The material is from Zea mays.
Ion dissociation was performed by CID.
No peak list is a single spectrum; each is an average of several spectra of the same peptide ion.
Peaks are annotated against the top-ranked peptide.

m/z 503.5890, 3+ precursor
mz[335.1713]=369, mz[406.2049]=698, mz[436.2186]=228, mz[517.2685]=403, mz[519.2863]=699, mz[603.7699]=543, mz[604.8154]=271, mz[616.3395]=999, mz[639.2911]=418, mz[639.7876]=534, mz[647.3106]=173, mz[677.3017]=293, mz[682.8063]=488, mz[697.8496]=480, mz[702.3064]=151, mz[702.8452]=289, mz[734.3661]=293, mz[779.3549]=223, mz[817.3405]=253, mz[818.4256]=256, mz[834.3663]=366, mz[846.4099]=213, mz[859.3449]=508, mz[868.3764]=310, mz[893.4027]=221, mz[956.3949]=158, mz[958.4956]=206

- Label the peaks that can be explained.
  [(335.1713, "y3+"), (406.2049, "y4+"), (519.2863, "y5+"), (604.8154, "y11++"), (616.3395, "y6+"), (647.3106, "b6-NH3+"), (697.8496, "y13++"), (893.4027, "b8+"), (958.4956, "y9+")]

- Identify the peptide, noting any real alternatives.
  NGEIHLNDPLAMGK (99%)

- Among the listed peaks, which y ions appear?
  y3, y4, y5, y6, y9, y11 and y13.

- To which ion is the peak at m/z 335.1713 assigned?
  You are looking at y3+ at m/z 335.1713, which corresponds to the last 3 residues (MGK), charge 1+.